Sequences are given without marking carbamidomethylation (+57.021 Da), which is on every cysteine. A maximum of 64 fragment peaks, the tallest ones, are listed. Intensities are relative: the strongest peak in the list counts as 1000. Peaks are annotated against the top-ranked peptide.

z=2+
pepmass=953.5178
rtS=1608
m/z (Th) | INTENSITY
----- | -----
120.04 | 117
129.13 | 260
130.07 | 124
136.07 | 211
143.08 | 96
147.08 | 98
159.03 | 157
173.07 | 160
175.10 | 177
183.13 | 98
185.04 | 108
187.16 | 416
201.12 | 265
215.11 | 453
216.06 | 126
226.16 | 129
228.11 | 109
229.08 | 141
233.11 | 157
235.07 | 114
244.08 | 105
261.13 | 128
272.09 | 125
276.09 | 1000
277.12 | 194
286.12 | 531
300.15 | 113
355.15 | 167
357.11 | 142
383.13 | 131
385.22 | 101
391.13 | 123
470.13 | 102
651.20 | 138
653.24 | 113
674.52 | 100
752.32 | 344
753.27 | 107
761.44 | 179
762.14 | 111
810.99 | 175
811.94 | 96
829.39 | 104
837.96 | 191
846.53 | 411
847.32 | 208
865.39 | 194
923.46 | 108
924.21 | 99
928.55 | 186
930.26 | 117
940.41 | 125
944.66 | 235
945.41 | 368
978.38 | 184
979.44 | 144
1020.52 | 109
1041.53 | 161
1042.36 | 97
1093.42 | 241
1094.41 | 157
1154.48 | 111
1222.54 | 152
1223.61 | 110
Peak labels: y1 at 175.10; y2 at 276.09; y3 at 391.13; y5 at 651.20; y6 at 752.32; y7 at 865.39; y8 at 978.38; y9 at 1093.42; y10 at 1222.54; y13++ at 761.44; y14++ at 810.99; y15++ at 846.53; b2 at 215.11; b3 at 286.12; b4 at 385.22; b9 at 928.55; b10 at 1041.53; b11 at 1154.48; a2 at 187.16; a4 at 357.11; p-H2O++ at 944.66; p-NH3++ at 945.41; Imm-F at 120.04; y6 isotope at 753.27; y8 isotope at 979.44; b10 isotope at 1042.36; y9 isotope at 1094.41; y10 isotope at 1223.61
Candidate sequences: {"TIAVGNKEDLITFIDTR": 0.99}
Elemental formula: C84H140N22O28; Theoretical neutral mass: 1905.0207 Da; Precursor mass error: +0.2 ppm; Share of listed intensity explained: 58%; Bond coverage: 12 of 16; Taxon: Drosophila melanogaster

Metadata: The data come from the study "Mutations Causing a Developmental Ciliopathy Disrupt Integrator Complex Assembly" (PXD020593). Species in the dataset: Drosophila melanogaster and Homo sapiens. Sample conditions: strain: S2. Protease for the digest: trypsin. Source instrument: Orbitrap Fusion. Fragments were measured at unit resolution, so match them within 0.5 m/z.